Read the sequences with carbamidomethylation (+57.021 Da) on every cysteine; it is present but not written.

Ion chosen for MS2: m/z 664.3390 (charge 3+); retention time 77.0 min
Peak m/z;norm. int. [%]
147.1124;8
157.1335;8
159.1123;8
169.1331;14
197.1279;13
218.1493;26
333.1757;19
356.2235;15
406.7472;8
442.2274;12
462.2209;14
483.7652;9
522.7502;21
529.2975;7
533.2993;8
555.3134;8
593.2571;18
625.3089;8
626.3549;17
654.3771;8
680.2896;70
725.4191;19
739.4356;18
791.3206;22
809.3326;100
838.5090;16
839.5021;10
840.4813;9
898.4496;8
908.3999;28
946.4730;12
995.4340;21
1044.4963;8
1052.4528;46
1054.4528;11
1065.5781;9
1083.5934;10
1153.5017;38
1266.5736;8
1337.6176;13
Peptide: VPTDKIAITGSVESMEDAK [99%]
Modified residues: none
Chemical formula: C84H143N21O32S
Theoretical neutral mass: 1989.9929 Da
Precursor error: +1.2 ppm
Matched intensity: 77%
Bond coverage: 15 of 18
Source protein: Iron hydroxamate-binding lipoprotein (BATR1942_19455, A0ABM5M3R6)
Location: 52-70
Taxon: Bacillus atrophaeus
Residues the ladder does not order: T3-I6
Fragment ions: 147.1124 = y1 | 218.1493 = y2 | 333.1757 = y3 | 462.2209 = y4 | 593.2571 = y5 | 680.2896 = y6 | 809.3326 = y7 | 908.3999 = y8 | 995.4340 = y9 | 1052.4528 = y10 | 1153.5017 = y11 | 1266.5736 = y12 | 1337.6176 = y13 | 946.4730 = y18^2 | 197.1279 = b2 | 654.3771 = b6 | 725.4191 = b7 | 838.5090 = b8 | 1083.5934 = b11 | 791.3206 = y7-H2O | 1065.5781 = b11-H2O | 533.2993 = b11-H2O^2 | 169.1331 = a2 | 442.2274 = internal PTDK | 555.3134 = internal PTDKI

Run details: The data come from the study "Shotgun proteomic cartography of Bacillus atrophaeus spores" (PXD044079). The sample was taken from Bacillus atrophaeus ATCC 9372. Recorded for this sample: strain: ATCC 9372; material: spores; extract: SDS-PAGE single band, trypsin digest. The protease used was trypsin. Which instrument? Q Exactive HF.